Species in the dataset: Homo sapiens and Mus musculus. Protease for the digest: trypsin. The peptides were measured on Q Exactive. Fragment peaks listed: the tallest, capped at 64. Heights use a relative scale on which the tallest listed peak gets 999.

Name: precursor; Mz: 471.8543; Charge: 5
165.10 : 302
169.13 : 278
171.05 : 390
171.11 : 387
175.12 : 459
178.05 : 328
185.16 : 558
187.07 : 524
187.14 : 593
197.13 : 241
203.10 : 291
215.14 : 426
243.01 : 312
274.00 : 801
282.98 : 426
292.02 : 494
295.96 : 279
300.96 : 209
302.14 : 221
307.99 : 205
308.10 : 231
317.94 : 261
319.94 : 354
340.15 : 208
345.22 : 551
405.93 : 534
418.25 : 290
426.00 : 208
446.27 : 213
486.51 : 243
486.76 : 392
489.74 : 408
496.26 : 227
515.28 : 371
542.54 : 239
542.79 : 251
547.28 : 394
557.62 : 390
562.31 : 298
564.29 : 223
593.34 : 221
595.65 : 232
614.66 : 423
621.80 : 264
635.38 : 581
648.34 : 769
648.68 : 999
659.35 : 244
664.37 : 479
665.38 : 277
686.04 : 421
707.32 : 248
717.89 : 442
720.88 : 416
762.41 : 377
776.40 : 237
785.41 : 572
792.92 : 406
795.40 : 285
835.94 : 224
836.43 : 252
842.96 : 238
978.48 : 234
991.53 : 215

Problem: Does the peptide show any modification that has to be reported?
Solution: No reportable modification.

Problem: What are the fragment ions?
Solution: 175.12 is y1 +R, 345.22 is y3 +LG, 547.28 is y5 +SD, 762.41 is y7 +SK, 564.29 is y10^2 +HEV, 792.92 is y14^2, 595.65 is y16^3 +TV, 614.66 is y17^3 +G, 648.34 is y18^3 +T, 686.04 is y19^3 +L, 171.11 is b2 +LG, 486.76 is y9-H2O^2, 648.68 is y18^3+i

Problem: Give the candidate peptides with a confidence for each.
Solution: LGELTGTVKESLHEVSKSDLGR [almost certain]